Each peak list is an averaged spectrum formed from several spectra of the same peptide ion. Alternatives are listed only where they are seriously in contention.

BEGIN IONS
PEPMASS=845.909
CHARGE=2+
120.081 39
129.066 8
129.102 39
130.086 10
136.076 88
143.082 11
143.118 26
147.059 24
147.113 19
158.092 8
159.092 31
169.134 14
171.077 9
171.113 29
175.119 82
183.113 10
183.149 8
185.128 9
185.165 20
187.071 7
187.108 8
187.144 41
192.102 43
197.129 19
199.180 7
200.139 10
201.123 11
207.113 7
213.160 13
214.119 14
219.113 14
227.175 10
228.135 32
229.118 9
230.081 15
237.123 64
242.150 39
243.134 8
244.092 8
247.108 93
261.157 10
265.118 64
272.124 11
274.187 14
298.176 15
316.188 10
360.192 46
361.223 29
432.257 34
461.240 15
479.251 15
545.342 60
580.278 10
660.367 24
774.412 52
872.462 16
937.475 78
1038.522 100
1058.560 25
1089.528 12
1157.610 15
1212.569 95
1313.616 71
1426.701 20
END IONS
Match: YTLTC(pam)TYNDLASVR, probability 0.99
Modified residues: propionamide on C5 | Monoisotopic mass: 1689.8032 Da | From protein: Glutamate-1-semialdehyde 2,1-aminomutase (hemL, P23893) | Location: 175-188 | Order taken from the database: Y1-T2
Annotated peaks: 1038.522 (y9), 1212.569 (y10), 247.108 (b2-H2O), 136.076 (imm. Y), 175.119 (y1), 937.475 (y8), 1313.616 (y11), 237.123 (a2), 265.118 (b2), 545.342 (y5), 774.412 (y7), 360.192 (b3-H2O), 432.257 (y4), 361.223 (y3), 660.367 (y6), 1426.701 (y12), 298.176 (TLT-H2O internal), 230.081 (ND internal), 479.251 (b4), 461.240 (b4-H2O), 274.187 (y2), 201.123 (DL-CO internal), 316.188 (TLT internal), 229.118 (DL internal), 185.128 (LA internal), 158.092 (y1-NH3), 187.108 (SV internal)

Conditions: Species sampled: Escherichia coli. The data were collected using HCD fragmentation.